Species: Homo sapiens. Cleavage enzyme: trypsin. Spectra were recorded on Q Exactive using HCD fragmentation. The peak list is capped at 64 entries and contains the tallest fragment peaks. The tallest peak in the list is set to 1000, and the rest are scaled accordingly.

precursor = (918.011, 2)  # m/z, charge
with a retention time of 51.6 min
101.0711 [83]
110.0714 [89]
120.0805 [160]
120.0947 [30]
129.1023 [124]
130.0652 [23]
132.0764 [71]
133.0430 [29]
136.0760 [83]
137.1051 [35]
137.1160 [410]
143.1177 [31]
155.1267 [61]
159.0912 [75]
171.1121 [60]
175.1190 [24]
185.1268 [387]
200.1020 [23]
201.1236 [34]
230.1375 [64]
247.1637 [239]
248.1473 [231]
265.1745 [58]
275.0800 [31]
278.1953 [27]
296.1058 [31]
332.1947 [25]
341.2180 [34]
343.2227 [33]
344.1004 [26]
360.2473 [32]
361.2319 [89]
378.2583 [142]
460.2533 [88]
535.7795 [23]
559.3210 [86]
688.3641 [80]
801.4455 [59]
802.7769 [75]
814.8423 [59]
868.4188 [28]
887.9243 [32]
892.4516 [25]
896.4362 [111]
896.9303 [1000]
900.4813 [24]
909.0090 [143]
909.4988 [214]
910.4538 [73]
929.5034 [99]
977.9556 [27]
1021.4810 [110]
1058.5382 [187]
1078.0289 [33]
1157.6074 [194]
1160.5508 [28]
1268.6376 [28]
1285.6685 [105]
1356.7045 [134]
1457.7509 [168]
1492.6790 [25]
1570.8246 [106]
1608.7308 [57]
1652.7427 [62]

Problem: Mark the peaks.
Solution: y1 +R(+10.01) = 185.1268 | y3 +FQ = 460.2533 | y4 +V = 559.3210 | y5 +E = 688.3641 | y6 +L = 801.4455 | y7 +Q = 929.5034 | y8 +E = 1058.5382 | y9 +V = 1157.6074 | y10 +Q = 1285.6685 | y11 +A = 1356.7045 | y12 +T = 1457.7509 | y13 +L = 1570.8246 | b2 +QK(+8.01) = 265.1745 | b3 +L = 378.2583 | y10-NH3 = 1268.6376 | b2-H2O = 247.1637 | b2-NH3 = 248.1473 | b3-H2O = 360.2473 | b3-NH3 = 361.2319 | a1 = 101.0711 | prec-H2O^2 = 909.0090 | prec-NH3^2 = 909.4988 | internal AQ = 200.1020 | F immonium = 120.0805

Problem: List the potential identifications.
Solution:
1. QK(+8.01)LTAQVEQLEVFQR(+10.01) (almost certain)

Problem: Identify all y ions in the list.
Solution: y1, y3, y4, y5, y6, y7, y8, y9, y10, y11, y12 and y13.